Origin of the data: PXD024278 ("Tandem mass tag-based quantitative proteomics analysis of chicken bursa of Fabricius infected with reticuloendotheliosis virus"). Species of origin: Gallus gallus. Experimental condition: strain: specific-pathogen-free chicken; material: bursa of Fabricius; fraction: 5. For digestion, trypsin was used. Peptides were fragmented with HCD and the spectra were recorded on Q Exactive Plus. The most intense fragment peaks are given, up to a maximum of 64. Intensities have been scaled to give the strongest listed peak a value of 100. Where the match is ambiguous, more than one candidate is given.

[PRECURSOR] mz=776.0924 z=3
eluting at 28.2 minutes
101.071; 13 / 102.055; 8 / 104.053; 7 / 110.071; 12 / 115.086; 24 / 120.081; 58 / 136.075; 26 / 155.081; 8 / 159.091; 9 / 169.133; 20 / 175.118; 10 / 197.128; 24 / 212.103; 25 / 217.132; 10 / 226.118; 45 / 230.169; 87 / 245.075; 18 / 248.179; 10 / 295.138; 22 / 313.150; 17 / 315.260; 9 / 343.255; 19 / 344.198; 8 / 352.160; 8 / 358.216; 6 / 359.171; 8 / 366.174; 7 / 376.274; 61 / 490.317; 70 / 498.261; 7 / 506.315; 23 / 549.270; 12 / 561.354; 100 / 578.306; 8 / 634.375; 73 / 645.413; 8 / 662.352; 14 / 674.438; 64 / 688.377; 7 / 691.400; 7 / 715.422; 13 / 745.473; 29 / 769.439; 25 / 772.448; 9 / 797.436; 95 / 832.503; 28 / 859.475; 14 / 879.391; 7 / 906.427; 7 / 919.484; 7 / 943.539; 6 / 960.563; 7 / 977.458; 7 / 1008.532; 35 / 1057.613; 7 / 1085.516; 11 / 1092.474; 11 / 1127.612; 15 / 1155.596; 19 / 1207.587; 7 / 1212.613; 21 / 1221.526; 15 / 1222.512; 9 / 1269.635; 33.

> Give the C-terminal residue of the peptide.
Lysine, written K.

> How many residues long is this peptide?
The peptide has 17 residues.

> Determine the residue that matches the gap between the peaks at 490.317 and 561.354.
With a residue mass of 71.037, alanine (A) matches the gap of 71.037.

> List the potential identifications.
[TMT6plex]-LYQYPNFGGPQSALANK[TMT6plex] (0.99)

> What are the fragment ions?
101.071 [imm. Q]; 120.081 [imm. F]; 136.075 [imm. Y]; 155.081 [int. GP]; 212.103 [int. PN]; 226.118 [int. PQ]; 230.169 [intact tag]; 295.138 [int. PQS-H2O]; 313.150 [int. PQS]; 315.260 [a1+]; 343.255 [b1+]; 359.171 [int. PNF]; 376.274 [y1+]; 490.317 [y2+]; 506.315 [b2+]; 561.354 [y3+]; 634.375 [b3+]; 674.438 [y4+]; 745.473 [y5+]; 769.439 [a4+]; 797.436 [b4+]; 832.503 [y6+]; 943.539 [y7-NH3+]; 960.563 [y7+]; 1008.532 [b6+]; 1057.613 [y8+]; 1155.596 [b7+]; 1212.613 [b8+]; 1269.635 [b9+]

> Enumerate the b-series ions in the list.
b1, b2, b3, b4, b6, b7, b8 and b9.

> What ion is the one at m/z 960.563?
At m/z 960.563: y7+, corresponding to the last 7 residues (QSALANK), charge 1+.

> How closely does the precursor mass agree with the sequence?
m/z calculated: 776.0914. Resulting error: +1.3 ppm.